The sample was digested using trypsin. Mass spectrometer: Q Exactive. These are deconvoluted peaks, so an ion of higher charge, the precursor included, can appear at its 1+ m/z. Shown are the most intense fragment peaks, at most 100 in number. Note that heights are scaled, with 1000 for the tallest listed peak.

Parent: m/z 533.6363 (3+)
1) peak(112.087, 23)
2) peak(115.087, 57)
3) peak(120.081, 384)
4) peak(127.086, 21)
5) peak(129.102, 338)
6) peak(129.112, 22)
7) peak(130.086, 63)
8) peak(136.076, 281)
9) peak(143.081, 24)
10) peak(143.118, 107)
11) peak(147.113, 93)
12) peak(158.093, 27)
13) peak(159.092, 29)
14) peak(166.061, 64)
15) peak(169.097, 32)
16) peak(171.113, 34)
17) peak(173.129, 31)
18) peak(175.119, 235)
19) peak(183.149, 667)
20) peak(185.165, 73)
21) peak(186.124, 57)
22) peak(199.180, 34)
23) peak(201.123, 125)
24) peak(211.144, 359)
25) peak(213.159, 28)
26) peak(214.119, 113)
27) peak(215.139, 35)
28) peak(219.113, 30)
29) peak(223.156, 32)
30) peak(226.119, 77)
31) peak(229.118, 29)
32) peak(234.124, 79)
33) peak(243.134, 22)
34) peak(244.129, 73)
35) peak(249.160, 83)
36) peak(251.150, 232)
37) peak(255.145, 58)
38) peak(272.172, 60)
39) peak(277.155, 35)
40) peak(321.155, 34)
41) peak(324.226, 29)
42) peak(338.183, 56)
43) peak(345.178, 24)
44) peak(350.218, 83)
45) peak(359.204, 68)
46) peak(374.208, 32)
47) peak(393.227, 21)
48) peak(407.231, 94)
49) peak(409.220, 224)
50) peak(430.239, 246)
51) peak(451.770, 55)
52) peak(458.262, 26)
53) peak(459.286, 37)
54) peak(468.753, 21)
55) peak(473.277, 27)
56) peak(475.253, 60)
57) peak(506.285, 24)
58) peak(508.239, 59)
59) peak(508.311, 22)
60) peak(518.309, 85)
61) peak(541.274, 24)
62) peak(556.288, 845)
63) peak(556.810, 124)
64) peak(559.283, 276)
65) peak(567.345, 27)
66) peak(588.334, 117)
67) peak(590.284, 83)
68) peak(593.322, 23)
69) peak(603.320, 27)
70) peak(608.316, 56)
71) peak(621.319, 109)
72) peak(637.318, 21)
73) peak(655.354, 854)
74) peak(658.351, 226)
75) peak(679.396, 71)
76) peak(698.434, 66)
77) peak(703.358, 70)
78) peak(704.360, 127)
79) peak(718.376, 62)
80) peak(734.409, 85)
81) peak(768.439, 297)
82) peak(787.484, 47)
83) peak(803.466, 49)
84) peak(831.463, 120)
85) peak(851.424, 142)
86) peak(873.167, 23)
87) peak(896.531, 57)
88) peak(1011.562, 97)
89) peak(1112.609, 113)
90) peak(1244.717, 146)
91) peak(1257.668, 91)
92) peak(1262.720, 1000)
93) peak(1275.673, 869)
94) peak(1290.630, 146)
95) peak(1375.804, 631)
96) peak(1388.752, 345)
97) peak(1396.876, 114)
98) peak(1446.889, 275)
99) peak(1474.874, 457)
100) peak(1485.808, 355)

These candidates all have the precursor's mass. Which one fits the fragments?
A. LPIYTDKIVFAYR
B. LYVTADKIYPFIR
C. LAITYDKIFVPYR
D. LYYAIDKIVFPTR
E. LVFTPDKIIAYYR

Best fit: A
b and y ions with a match: 19 for A, 3 for B, 3 for C, 3 for D and 4 for E.

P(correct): 99%
What each peak is: 1275.673 y10; 655.354 y5; 556.288 y4; 183.149 a2; 120.081 imm(F); 211.144 b2; 1485.808 y12; 1388.752 y11; 768.439 y6; 136.076 imm(Y); 175.119 y1; 409.220 y3; 556.810 y9^2; 831.463 b7; 588.334 b5; 1112.609 y9; 1011.562 y8; 407.231 b7-H2O^2; 1257.668 y10-H2O; 734.409 y12-H2O^2; 249.160 int IY-CO; 590.284 int PIYTD; 185.165 int IV-CO; 244.129 int DK; 703.358 b6; 718.376 int PIYTDK; 475.253 int PIYT; 508.239 int YTDK; 896.531 y7; 338.183 y2; 803.466 a7; 277.155 int IY; 321.155 y2-NH3; 374.208 int PIY; 219.113 int FA; 324.226 b3; 213.159 int IV; 158.093 y1-NH3; 458.262 int TDKI; 506.285 y8^2; 345.178 int TDK; 112.087 imm(R-NH3)